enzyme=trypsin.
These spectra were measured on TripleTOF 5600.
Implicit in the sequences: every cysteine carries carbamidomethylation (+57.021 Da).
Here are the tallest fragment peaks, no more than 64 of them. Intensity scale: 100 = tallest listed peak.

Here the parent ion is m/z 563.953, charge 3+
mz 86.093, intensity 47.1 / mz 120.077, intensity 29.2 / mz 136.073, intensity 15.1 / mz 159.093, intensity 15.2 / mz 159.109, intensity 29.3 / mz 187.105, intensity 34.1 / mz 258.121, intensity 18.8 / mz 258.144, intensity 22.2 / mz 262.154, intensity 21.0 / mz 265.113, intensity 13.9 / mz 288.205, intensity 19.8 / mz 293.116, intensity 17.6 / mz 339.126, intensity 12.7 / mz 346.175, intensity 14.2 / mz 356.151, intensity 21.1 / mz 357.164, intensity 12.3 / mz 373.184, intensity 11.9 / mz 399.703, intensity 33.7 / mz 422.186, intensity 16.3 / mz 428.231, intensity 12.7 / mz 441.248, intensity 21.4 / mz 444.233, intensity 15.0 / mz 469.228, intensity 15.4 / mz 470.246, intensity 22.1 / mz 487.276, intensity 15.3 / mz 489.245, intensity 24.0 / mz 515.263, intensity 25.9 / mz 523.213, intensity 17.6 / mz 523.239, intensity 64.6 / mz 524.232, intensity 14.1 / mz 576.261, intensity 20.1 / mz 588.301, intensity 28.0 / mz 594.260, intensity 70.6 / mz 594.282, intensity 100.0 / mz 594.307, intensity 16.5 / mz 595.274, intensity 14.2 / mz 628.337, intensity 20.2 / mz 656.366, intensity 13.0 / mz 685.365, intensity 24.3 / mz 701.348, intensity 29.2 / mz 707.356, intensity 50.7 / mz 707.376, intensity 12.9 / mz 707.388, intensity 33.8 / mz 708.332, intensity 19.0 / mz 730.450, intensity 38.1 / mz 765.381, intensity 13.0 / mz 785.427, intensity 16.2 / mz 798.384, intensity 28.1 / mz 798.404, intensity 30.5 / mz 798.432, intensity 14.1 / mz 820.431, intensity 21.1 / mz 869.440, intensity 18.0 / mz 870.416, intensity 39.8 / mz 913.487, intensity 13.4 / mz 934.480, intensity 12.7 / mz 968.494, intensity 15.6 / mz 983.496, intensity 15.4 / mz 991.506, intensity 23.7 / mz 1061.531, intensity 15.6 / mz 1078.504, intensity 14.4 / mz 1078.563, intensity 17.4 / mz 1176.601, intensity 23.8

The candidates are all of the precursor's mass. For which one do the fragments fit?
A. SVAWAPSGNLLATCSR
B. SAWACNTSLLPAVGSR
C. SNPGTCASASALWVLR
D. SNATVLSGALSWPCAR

SVAWAPSGNLLATCSR, candidate A. Number of matched b and y ions: 15 for A, 1 for B, 2 for C and 0 for D.

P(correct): 99%
Fragment assignments: 262.154 (y2 +SR), 422.186 (y3 +C), 523.239 (y4 +T), 594.260 (y5 +A), 707.356 (y6 +L), 820.431 (y7 +L), 934.480 (y8 +N), 991.506 (y9 +G), 588.301 (y11^2 +PS), 187.105 (b2 +SV), 258.144 (b3 +A), 444.233 (b4 +W), 515.263 (b5 +A), 870.416 (b9), 983.496 (b10 +L), 576.261 (y5-18), 1061.531 (y10-17), 708.332 (y13-17^2), 594.307 (b6-18), 1078.563 (b11-18), 428.231 (int. VAWA), 86.093 (imm(L/I)), 159.093 (imm(W))